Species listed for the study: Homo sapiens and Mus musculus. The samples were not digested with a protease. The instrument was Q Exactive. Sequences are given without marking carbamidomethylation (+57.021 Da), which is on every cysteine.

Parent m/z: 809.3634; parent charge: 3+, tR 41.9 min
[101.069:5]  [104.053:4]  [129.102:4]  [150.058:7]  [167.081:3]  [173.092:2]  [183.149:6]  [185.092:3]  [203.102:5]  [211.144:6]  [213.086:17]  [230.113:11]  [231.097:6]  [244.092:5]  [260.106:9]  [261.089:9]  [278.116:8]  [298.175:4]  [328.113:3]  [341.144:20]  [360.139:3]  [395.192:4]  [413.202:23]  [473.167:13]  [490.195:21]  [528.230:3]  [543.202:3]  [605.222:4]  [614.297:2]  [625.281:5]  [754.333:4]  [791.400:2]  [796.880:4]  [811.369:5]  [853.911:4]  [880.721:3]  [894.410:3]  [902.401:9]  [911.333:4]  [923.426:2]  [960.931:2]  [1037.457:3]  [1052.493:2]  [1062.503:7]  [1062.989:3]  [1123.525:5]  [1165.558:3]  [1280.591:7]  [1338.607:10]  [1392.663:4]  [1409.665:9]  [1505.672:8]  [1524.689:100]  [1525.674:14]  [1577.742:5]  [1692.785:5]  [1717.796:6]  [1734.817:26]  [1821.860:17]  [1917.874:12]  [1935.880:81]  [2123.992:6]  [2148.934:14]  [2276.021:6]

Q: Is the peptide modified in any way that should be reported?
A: None.

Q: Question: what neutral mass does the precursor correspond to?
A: M = (m/z − 1.00728) × 3 = 2425.068 Da.

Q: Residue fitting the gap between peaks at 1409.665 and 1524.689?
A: Gap of 115.024 observed, consistent with residue mass 115.027 for aspartate (D).

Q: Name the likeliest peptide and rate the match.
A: TEEKSRSFSASQADPLSDPDQM (prob. 99%)

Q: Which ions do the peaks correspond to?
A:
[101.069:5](Imm-Q)  [104.053:4](Imm-M)  [129.102:4](none)  [150.058:7](y1)  [167.081:3](none)  [173.092:2](none)  [183.149:6](int. PL-CO)  [185.092:3](none)  [203.102:5](a2)  [211.144:6](int. PL)  [213.086:17](b2-H2O)  [230.113:11](none)  [231.097:6](b2)  [244.092:5](int. DQ)  [260.106:9](y2-H2O)  [261.089:9](y2-NH3)  [278.116:8](y2)  [298.175:4](int. PLS)  [328.113:3](int. DPD)  [341.144:20](int. PDQ)  [360.139:3](b3)  [395.192:4](none)  [413.202:23](int. DPLS)  [473.167:13](y4-NH3)  [490.195:21](y4)  [528.230:3](none)  [543.202:3](none)  [605.222:4](y5)  [614.297:2](none)  [625.281:5](int. PLSDPD)  [754.333:4](b14-NH3^2)  [791.400:2](none)  [796.880:4](none)  [811.369:5](b15^2)  [853.911:4](none)  [880.721:3](none)  [894.410:3](none)  [902.401:9](y8)  [911.333:4](none)  [923.426:2](none)  [960.931:2](y18-H2O^2)  [1037.457:3](none)  [1052.493:2](b9)  [1062.503:7](none)  [1062.989:3](none)  [1123.525:5](b10)  [1165.558:3](none)  [1280.591:7](none)  [1338.607:10](b12)  [1392.663:4](none)  [1409.665:9](b13)  [1505.672:8](none)  [1524.689:100](b14)  [1525.674:14](none)  [1577.742:5](none)  [1692.785:5](none)  [1717.796:6](b16-NH3)  [1734.817:26](b16)  [1821.860:17](b17)  [1917.874:12](none)  [1935.880:81](none)  [2123.992:6](none)  [2148.934:14](b20)  [2276.021:6](none)

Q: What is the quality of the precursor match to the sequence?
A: The error is -0.8 ppm, given a calculated m/z of 809.3641.

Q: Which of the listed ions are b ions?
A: b2, b3, b9, b10, b12, b13, b14, b15, b16, b17 and b20.

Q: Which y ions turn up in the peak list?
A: y1, y2, y4, y5 and y8.

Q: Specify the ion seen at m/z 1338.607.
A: The peak at m/z 1338.607 comes from b12, that is, the first 12 residues (TEEKSRSFSASQ), charge 1+.